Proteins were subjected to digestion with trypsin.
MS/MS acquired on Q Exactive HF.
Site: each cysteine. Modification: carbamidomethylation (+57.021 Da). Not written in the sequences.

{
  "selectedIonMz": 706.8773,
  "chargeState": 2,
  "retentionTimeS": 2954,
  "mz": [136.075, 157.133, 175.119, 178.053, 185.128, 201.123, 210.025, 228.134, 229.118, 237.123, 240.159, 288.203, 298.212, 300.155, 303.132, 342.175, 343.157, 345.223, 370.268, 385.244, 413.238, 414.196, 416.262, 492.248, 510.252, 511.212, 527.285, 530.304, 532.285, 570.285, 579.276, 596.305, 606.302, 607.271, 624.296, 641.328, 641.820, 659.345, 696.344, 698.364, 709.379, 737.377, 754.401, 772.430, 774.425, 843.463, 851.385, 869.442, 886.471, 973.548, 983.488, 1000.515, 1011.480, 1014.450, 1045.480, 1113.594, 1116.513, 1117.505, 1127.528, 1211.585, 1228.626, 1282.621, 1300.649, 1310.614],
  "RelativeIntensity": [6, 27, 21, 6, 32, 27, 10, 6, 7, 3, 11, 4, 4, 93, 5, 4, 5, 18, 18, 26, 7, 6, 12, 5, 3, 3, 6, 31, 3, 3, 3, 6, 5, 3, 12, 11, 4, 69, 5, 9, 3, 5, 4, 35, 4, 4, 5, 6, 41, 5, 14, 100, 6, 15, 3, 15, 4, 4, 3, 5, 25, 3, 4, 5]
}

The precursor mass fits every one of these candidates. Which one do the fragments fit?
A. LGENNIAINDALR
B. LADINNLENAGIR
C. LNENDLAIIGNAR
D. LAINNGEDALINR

Candidate B, LADINNLENAGIR. Compare the matched b and y ions: 7 for A, 17 for B, 3 for C and 4 for D.

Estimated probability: 99%
Ion assignments:
157.133,a2
175.119,y1
185.128,b2
201.123,internal-DI-28
228.134,internal-IN
229.118,internal-DI
288.203,y2
300.155,b3
342.175,internal-INN
345.223,y3
385.244,a4
413.238,b4
414.196,internal-ADIN
416.262,y4
492.248,y9-17(2+)
510.252,b5-17
527.285,b5
530.304,y5
606.302,y11-17(2+)
624.296,b6-17
641.328,b6
641.820,y12-17(2+)
659.345,y6
698.364,parent-17(2+)
737.377,b7-17
754.401,b7
772.430,y7
869.442,y8-17
886.471,y8
983.488,y9-17
1000.515,y9
1113.594,y10
1228.626,y11